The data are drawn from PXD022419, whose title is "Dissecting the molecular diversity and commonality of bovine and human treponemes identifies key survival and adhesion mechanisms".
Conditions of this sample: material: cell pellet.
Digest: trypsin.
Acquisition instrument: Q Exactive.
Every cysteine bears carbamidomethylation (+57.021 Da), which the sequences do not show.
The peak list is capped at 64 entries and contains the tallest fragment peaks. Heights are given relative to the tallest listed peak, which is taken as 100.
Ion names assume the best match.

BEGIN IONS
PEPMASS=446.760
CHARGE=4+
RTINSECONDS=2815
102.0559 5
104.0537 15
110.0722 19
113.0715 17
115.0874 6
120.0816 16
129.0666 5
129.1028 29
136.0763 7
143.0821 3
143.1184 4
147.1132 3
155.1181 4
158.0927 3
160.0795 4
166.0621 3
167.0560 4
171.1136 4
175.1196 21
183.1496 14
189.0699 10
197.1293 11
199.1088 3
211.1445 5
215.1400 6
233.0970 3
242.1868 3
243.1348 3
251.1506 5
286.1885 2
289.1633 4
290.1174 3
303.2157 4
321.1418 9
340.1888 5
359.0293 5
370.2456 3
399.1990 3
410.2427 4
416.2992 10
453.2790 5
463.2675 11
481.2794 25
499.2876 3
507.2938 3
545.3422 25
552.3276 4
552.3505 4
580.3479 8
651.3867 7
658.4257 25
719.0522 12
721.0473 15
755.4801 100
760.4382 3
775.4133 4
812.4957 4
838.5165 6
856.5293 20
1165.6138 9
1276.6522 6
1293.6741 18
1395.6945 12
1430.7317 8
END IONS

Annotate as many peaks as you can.
m/z 175.1196: y1
m/z 303.2157: y2
m/z 416.2992: y3
m/z 545.3422: y4
m/z 658.4257: y5
m/z 755.4801: y6
m/z 856.5293: y7
m/z 552.3276: y16³⁺
m/z 499.2876: b5
m/z 158.0927: y1-NH3
m/z 286.1885: y2-NH3
m/z 838.5165: y7-H2O
m/z 410.2427: b4-H2O
m/z 481.2794: b5-H2O
m/z 580.3479: b6-H2O
m/z 651.3867: b7-H2O
m/z 102.0559: a1
m/z 115.0874: internal AA-CO
m/z 129.0666: internal AG
m/z 143.0821: internal AA
m/z 143.1184: internal GL-CO
m/z 171.1136: internal GL
m/z 183.1496: internal PL-CO
m/z 189.0699: internal GM
m/z 199.1088: internal TP
m/z 211.1445: internal PL
m/z 233.0970: internal MT
m/z 242.1868: internal LK
m/z 290.1174: internal GMT
m/z 340.1888: internal PLE
m/z 370.2456: internal GLKA
m/z 104.0537: immonium M

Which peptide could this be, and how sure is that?
EGLKAVAAGMTPLELKR (prob. 99%)
Apparently also in the isolation window: EILHQSFRPEFLNR/4 at m/z 447.24, with b2 243.1348, y2 289.1633, y6 775.4133, y9 1165.6138, y10 1293.6741, y11 1430.7317